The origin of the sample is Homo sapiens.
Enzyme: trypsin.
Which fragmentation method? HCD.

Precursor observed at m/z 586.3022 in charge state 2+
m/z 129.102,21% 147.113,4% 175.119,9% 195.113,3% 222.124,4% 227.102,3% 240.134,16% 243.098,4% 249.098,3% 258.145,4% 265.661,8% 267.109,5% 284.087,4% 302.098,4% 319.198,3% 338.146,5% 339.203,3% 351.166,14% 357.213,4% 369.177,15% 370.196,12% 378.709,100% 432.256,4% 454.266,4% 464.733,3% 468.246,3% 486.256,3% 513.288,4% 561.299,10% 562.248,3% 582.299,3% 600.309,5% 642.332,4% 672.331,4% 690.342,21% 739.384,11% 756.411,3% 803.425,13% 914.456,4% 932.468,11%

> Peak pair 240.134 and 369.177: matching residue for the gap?
The gap equals 129.043 and corresponds to glutamate (E), which has a residue mass of 129.043.

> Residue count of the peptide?
9 residues long.

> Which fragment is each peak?
- 147.113: y1+ +K
- 432.256: y3+ +RE
- 561.299: y4+ +E
- 690.342: y5+ +E
- 803.425: y6+ +I
- 932.468: y7+ +E
- 240.134: b2+ +[-17.0265]-QK
- 369.177: b3+ +E
- 129.102: y1-H2O+
- 258.145: y2-H2O+
- 672.331: y5-H2O+
- 914.456: y7-H2O+
- 222.124: b2-H2O+
- 351.166: b3-H2O+

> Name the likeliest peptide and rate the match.
[-17.0265]-QKEIEEREK 99%

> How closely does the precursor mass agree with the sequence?
Theoretical m/z 586.3013; mass error +1.5 ppm.

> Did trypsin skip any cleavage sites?
Yes, 2: after K2 and R7.

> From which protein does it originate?
Splicing factor 45 (RBM17, Q96I25), residues 128 to 136.

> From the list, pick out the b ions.
b2 and b3.